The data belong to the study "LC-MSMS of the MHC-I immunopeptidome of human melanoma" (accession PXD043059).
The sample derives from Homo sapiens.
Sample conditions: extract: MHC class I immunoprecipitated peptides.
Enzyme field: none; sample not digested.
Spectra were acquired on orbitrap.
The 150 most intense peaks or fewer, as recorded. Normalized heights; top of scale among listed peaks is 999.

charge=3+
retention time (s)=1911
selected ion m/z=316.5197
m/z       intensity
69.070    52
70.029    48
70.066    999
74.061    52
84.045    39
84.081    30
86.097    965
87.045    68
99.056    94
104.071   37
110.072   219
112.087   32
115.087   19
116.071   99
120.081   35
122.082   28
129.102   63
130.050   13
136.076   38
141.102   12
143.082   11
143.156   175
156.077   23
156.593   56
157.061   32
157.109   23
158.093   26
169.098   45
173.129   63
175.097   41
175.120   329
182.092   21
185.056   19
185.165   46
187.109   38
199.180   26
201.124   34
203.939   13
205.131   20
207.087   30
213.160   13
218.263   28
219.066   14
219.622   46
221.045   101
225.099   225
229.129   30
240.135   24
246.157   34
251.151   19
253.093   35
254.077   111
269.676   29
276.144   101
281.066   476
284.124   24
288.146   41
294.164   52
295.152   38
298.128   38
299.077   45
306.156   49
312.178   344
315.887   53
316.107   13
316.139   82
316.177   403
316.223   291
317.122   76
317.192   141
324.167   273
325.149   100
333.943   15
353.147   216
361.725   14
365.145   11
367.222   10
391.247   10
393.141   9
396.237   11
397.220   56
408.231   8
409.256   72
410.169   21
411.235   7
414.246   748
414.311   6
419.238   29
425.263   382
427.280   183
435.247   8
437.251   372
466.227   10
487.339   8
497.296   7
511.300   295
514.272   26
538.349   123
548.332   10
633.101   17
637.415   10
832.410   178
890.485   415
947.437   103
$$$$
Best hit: HSVIPPAAR (very high)
Chemical formula: C42H70N14O11; Calculated monoisotopic mass: 946.5348 Da; Precursor mass error: +2.6 ppm; Backbone bonds with an ion: 6 of 8; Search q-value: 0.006; Organism: Homo sapiens; Measured neutral mass: 946.537 Da; Order taken from the database: H1-S2, P6-A7
Peak annotations: y1 (175.120), y2 (246.157), y4 (414.246), y5 (511.300), b2 (225.099), b3 (324.167), b4 (437.251), y1-H2O (157.109), y1-NH3 (158.093), y2-NH3 (229.129), y4-H2O (396.237), y4-NH3 (397.220), b2-H2O (207.087), b3-H2O (306.156), b4-H2O (419.238), a4 (409.256), int AA-CO (115.087), int PA-CO (141.102), int AA (143.082), int PA (169.098), int VI-CO (185.165), int SV (187.109), int VI (213.160), int PAA (240.135), imm P (70.066), imm L/I (86.097), imm H (110.072), imm R-NH3 (112.087)